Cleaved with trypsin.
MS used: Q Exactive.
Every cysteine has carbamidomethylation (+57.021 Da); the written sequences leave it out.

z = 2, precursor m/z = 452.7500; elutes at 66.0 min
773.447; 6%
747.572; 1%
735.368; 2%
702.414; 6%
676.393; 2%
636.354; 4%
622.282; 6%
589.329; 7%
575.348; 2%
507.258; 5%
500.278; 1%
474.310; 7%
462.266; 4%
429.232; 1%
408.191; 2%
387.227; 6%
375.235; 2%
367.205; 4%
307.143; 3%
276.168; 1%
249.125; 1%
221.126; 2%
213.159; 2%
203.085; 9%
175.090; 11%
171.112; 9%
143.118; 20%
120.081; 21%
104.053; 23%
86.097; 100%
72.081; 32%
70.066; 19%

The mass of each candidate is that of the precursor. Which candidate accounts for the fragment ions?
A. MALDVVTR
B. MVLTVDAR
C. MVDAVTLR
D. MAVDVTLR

Best fit: A
Per candidate, the matched b and y ions number 8 for A, 2 for B, 2 for C and 4 for D.

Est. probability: 0.99
Ion assignments: 276.168: y2; 375.235: y3; 474.310: y4; 589.329: y5; 702.414: y6; 773.447: y7; 387.227: y7^2+; 203.085: b2; 175.090: a2; 72.081: imm(V); 86.097: imm(L/I); 104.053: imm(M)
Likely interfering peptide: GLLDVTCK [z=2] - 171.112: b2; 307.143: y2; 408.191: y3; 507.258: y4; 622.282: y5; 735.368: y6